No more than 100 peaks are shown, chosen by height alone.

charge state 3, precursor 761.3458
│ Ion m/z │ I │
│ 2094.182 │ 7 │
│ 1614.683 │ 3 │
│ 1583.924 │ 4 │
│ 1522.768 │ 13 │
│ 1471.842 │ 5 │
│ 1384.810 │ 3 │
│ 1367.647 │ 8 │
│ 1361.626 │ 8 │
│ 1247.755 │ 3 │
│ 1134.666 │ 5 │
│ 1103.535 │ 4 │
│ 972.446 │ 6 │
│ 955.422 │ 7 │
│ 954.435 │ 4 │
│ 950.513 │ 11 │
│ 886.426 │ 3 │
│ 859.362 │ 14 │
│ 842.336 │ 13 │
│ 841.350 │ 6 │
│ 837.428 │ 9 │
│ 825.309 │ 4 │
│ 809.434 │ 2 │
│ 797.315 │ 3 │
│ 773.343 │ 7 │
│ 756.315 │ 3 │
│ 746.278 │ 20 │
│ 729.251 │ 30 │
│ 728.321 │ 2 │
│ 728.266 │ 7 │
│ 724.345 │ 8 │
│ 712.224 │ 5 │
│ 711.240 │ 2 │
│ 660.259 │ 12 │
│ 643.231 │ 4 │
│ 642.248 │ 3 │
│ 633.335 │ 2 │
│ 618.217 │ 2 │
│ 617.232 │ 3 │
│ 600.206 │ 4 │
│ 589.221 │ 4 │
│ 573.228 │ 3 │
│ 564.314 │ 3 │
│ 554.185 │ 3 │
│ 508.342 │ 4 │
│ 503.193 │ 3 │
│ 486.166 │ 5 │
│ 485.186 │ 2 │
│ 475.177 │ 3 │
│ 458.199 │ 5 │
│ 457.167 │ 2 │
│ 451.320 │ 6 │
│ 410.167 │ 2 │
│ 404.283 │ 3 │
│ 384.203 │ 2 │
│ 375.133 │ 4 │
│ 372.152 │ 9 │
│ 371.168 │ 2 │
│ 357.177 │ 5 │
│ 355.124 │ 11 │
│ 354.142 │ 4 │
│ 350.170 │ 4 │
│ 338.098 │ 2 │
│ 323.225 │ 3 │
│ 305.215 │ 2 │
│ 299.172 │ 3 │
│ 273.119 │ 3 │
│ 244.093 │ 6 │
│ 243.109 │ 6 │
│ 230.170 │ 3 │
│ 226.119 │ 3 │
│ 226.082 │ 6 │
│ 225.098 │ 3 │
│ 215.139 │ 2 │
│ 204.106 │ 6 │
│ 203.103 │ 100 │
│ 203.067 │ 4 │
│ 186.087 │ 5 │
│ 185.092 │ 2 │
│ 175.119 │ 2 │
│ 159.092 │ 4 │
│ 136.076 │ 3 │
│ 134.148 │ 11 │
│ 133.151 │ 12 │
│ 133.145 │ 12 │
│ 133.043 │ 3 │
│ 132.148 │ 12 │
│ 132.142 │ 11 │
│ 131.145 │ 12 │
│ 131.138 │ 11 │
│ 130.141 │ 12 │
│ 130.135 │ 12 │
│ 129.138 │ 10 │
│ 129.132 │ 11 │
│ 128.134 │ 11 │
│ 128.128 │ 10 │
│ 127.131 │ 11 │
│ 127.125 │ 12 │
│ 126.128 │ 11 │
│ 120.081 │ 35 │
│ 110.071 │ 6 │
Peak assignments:
203.103	y(2)
350.170	y(3)
243.109	b(2)
372.152	b(3)
503.193	b(4)
617.232	b(5)
746.278	b(6)
859.362	b(7)
972.446	b(8)
185.092	y(2)-H2O
225.098	b(2)-H2O
226.082	b(2)-NH3
354.142	b(3)-H2O
355.124	b(3)-NH3
485.186	b(4)-H2O
486.166	b(4)-NH3
600.206	b(5)-NH3
728.266	b(6)-H2O
729.251	b(6)-NH3
841.350	b(7)-H2O
842.336	b(7)-NH3
954.435	b(8)-H2O
955.422	b(8)-NH3
1614.683	b(15)-NH3
186.087	int GQ
203.067	int SD
215.139	int IT
244.093	int NE
273.119	int SGQ
299.172	int NAI
357.177	int NEL
371.168	int GQNA
375.133	int NEM
120.081	immonium F
126.128	reporter ion
127.125	reporter ion
127.131	reporter ion
128.128	reporter ion
128.134	reporter ion
129.132	reporter ion
129.138	reporter ion
130.135	reporter ion
130.141	reporter ion
131.138	reporter ion
131.145	reporter ion
132.142	reporter ion
132.148	reporter ion
133.145	reporter ion
133.151	reporter ion
134.148	reporter ion
204.106	y(2) 13C
Top hit: QNEMNELISDSGQNAITSFPS (90%)
Mods: none
Chemical formula: C94H148N26O38S
Theoretical neutral mass: 2281.0169 Da
Precursor mass error: -0.6 ppm
Intensity explained: 71%
Precursor neutral mass: 2281.016 Da

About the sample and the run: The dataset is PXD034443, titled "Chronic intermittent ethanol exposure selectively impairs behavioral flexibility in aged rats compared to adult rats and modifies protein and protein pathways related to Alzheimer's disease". The sample was sourced from Rattus norvegicus. Experimental condition: material: hippocampus; time: young adult (8 weeks old at start); tmt mix: ethanol gavage and water gavage rats; fraction: 6. Peptides were produced with trypsin as the protease. Recorded on Q Exactive HF.